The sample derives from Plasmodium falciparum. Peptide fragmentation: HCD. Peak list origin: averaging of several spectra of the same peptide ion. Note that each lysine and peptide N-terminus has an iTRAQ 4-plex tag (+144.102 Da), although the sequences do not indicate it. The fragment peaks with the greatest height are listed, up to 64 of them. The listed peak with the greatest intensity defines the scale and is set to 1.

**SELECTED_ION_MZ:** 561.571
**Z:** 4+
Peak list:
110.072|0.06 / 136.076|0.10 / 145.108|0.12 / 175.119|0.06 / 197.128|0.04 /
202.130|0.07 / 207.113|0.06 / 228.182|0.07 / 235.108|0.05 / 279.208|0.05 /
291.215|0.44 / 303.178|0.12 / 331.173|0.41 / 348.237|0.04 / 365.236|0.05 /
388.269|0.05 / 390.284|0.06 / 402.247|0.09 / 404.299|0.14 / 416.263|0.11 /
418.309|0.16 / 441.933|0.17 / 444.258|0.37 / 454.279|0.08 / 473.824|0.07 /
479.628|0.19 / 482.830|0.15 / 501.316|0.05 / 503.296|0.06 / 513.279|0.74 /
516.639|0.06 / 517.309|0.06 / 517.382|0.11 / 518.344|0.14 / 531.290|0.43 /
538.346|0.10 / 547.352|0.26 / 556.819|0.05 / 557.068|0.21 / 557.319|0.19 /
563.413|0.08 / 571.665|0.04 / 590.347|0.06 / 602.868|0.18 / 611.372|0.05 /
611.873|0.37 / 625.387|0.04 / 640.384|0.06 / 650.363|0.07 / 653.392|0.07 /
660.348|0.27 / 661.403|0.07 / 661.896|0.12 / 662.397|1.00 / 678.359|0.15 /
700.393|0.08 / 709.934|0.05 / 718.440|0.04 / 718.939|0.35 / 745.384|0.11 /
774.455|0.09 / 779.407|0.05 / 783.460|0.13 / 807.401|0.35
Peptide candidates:
- GEISFELTEEEKKK (high)
Modified residues: only the fixed ones
Intensity explained: 81%
Peak annotations:
145.108: whole tag
202.130: b1
207.113: int. SF-CO
235.108: int. SF
279.208: y3+++
291.215: y1
303.178: a2
331.173: b2
365.236: y5+++
402.247: int. EK
416.263: a3
418.309: y3++
441.933: y7+++
444.258: b3
473.824: y4-H2O++
479.628: y8+++
482.830: y4++
503.296: a4
513.279: b4-H2O
531.290: b4
538.346: y5-H2O++
547.352: y5++
557.068: precursor-H2O++++
557.319: precursor-NH3++++
563.413: y2
571.665: y10+++
602.868: y6-H2O++
611.873: y6++
650.363: a5
653.392: y7-H2O++
660.348: b5-H2O
662.397: y7++
678.359: b5
709.934: y8-H2O++
718.939: y8++
774.455: y9-H2O++
779.407: a6
783.460: y9++
807.401: b6